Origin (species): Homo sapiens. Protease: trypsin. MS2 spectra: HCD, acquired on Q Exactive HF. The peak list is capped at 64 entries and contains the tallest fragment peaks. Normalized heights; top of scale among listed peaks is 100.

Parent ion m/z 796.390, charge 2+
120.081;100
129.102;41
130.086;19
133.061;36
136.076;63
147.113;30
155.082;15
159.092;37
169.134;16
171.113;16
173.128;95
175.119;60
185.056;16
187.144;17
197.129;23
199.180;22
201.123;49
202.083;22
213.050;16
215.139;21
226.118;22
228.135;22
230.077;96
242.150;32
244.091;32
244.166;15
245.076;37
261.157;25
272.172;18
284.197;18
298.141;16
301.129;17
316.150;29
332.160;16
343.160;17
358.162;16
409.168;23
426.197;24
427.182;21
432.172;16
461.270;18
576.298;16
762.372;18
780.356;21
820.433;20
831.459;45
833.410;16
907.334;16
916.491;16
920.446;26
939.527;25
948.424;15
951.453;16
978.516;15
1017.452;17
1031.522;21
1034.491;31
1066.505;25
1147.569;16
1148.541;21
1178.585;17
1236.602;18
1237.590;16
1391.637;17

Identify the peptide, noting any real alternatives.
#1 SIDELNSAWDSLNK: 99%

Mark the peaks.
y1 (147.11), y2 (261.16), y4 (461.27), y5 (576.30), y6 (762.37), y7 (833.41), y8 (920.45), y9 (1034.49), y10 (1147.57), y12 (1391.64), b2 (201.12), b3 (316.15), y1-H2O (129.10), y1-NH3 (130.09), y9-NH3 (1017.45), b3-H2O (298.14), b4-H2O (427.18), a2 (173.13), internal IDE (358.16), imm. W (159.09)

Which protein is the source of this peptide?
Dystonin (DST, Q03001), residues 6240 to 6253.

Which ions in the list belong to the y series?
y1, y2, y4, y5, y6, y7, y8, y9, y10 and y12.

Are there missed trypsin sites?
None were missed.

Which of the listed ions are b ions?
b2 and b3.